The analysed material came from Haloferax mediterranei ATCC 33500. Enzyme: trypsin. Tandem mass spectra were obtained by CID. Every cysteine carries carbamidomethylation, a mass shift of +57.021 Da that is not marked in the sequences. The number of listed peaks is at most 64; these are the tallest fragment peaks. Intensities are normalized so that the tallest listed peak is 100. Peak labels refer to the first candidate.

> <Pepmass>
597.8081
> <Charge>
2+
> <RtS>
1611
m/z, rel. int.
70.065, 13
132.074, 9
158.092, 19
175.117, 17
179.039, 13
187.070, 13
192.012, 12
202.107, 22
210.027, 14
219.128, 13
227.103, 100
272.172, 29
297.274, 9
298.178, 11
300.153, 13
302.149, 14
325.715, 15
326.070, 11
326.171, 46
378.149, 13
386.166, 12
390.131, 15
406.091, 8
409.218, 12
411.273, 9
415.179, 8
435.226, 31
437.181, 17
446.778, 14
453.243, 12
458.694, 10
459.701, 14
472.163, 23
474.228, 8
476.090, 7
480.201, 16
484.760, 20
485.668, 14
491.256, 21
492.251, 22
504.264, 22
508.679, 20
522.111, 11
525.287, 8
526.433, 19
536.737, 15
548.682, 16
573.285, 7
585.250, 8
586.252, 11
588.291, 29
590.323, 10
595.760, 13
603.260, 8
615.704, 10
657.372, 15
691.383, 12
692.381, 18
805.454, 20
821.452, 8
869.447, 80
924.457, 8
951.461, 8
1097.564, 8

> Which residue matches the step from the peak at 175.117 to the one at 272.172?
The interval measures 97.055 and matches proline (P), residue mass 97.053.

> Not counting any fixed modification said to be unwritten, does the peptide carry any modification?
No modifications to list.

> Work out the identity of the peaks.
175.117,y1 +R
272.172,y2 +P
657.372,y5 +KQE
869.447,y7 +PD
435.226,y7(2+)
484.760,y8(2+) +V
1097.564,y9 +E
227.103,b2 +PE
326.171,b3 +V
158.092,y1-17
298.178,a3
70.065,imm P

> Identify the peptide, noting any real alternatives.
PEVPDKQEPR - near certain, 99%

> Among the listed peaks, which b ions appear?
b2 and b3.

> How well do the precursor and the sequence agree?
Error -2.0 ppm vs. calculated m/z 597.8093.

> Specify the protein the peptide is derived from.
Succinate dehydrogenase (sdhB, I3R8D6), residues 64 to 73.

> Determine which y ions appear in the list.
y1, y2, y5, y7, y8 and y9.